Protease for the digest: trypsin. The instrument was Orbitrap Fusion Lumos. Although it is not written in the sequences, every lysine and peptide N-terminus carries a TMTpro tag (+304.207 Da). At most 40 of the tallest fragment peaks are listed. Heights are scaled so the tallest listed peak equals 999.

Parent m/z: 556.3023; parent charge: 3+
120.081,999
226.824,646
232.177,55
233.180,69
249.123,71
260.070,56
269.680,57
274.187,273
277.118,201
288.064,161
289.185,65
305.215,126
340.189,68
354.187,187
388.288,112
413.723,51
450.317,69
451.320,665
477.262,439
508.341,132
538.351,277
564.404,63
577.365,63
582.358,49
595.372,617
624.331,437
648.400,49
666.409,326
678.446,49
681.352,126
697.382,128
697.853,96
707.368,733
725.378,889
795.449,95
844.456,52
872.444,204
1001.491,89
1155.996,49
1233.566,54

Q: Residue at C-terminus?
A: Lysine, i.e. K.

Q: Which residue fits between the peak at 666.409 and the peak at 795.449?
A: The distance between the peaks is 129.040, which fits the residue mass of glutamate (E), 129.043.

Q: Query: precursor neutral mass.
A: Applying (m/z − 1.00728) × 3 yields 1665.885 Da.

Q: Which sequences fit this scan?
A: GDFTFEAGSK [0.99]

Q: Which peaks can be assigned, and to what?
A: 120.081 = imm(F); 249.123 = int. FT; 269.680 = y2++; 277.118 = int. FE; 289.185 = y3-H2O++; 305.215 = intact tag; 451.320 = y1; 477.262 = b2; 538.351 = y2; 577.365 = y3-H2O; 595.372 = y3; 624.331 = b3; 648.400 = y4-H2O; 666.409 = y4; 697.382 = a4; 707.368 = b4-H2O; 725.378 = b4; 795.449 = y5; 844.456 = a5; 872.444 = b5; 1001.491 = b6

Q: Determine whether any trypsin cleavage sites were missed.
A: The peptide contains none.

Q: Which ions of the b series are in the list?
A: b2, b3, b4, b5 and b6.

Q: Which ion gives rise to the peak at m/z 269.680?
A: m/z 269.680: y2++, the last 2 residues (SK), charge 2+.